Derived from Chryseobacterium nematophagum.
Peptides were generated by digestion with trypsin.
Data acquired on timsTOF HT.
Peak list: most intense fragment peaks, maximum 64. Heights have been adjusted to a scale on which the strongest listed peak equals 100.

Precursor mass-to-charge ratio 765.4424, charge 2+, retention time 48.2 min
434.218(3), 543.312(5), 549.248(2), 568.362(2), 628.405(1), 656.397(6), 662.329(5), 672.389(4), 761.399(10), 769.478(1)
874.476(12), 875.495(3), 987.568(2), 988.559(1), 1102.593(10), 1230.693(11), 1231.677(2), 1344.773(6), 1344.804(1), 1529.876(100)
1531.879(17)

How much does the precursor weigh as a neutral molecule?
Neutral mass = 2 × (m/z − 1.00728) = 1528.870 Da.

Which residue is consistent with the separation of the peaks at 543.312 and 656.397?
The spacing comes out at 113.085. That corresponds to leucine or isoleucine (L/I), residue mass 113.084.

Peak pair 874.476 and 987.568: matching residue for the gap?
The interval measures 113.092 and matches leucine or isoleucine (L/I), residue mass 113.084.

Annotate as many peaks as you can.
434.218 y4; 549.248 y5 +D; 662.329 y6 +L; 761.399 y7 +V; 874.476 y8 +I; 987.568 y9 +I; 1102.593 y10 +N[Deamidated]; 1230.693 y11 +K; 672.389 y12^2 +I; 543.312 b5; 656.397 b6 +I; 769.478 b7 +I; 628.405 a6; 1529.876 prec

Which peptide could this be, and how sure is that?
1. SVIKN[Deamidated]IIVLDMAGR | 99%

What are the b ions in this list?
b5, b6 and b7.

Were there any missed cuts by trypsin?
Yes; the enzyme missed 1, after K4.

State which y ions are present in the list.
y4, y5, y6, y7, y8, y9, y10, y11 and y12.

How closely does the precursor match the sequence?
From the calculated m/z, 765.4396, an error of +3.6 ppm follows.